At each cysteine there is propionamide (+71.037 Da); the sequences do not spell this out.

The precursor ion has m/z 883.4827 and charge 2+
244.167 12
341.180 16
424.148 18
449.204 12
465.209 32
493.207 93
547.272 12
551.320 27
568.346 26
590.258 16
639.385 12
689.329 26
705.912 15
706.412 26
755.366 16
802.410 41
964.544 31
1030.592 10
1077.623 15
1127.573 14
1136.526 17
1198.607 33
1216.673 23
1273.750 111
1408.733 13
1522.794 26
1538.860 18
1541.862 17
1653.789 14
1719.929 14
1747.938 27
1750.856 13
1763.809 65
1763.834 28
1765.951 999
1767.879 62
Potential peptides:
* AFFTSKALNM(ox)AIPGGPK (fairly confident)
Formula: C81H128N20O22S
Explained intensity: 9%
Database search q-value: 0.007
Source protein: Pre-mRNA-processing-splicing factor 8 (PRPF8, Q6P2Q9)
Position in protein: 262-278
Organism: Homo sapiens
What each peak is: 244.167 = y2; 341.180 = y4-NH3; 551.320 = y6-NH3; 568.346 = y6; 639.385 = y7; 1127.573 = b10; 1198.607 = b11; 1408.733 = b13; 1522.794 = b15

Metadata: Species of origin: Homo sapiens. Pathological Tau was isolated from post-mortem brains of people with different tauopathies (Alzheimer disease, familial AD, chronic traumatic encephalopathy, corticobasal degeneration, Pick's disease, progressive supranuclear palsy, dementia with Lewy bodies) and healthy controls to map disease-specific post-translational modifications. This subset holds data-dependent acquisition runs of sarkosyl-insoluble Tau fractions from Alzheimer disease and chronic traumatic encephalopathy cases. Conditions of this sample: material: cerebral cortex; clinical group: chronic traumatic encephalopathy; extract: sarkosyl-insoluble fraction. Digestion: trypsin. Instrument for these spectra: timsTOF Pro.